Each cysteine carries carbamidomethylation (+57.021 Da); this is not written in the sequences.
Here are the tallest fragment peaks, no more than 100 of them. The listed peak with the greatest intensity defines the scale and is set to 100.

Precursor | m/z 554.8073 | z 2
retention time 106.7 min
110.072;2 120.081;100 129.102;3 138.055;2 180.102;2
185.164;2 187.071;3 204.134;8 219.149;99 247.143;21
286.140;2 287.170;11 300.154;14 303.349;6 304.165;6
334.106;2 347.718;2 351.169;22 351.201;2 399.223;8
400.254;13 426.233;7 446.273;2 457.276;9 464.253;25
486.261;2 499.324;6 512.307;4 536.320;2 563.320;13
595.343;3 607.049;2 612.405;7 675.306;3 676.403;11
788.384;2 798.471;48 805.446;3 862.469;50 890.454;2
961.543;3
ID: FVGELVLM(ox)GK
P(correct): 0.99
Competing matches: n/a
Formula: C51H85N11O14S
Precursor mass error: +0.2 ppm
Bonds covered: 8 of 9
Neutral mass: 1107.600 Da
Ions assigned:
204.134 y2
351.169 y3
464.253 y4
563.320 y5
676.403 y6
805.446 y7
862.469 y8
961.543 y9
247.143 b2
304.165 b3
129.102 y1-H2O
287.170 y3-CH4SO
400.254 y4-CH4SO
499.324 y5-CH4SO
612.405 y6-CH4SO
798.471 y8-CH4SO
219.149 a2
187.071 int. GE
286.140 int. VGE
300.154 int. GEL
399.223 int. VGEL
120.081 immonium F

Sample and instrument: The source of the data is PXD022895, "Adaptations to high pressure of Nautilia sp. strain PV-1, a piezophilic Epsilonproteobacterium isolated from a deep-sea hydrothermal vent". Organism of origin: Nautilia sp. PV-1. Sample details: strain: PV-1; material: cells; genome: NZ_CP026530. The peptides come from proteins digested with trypsin. Instrument of acquisition: Q Exactive HF.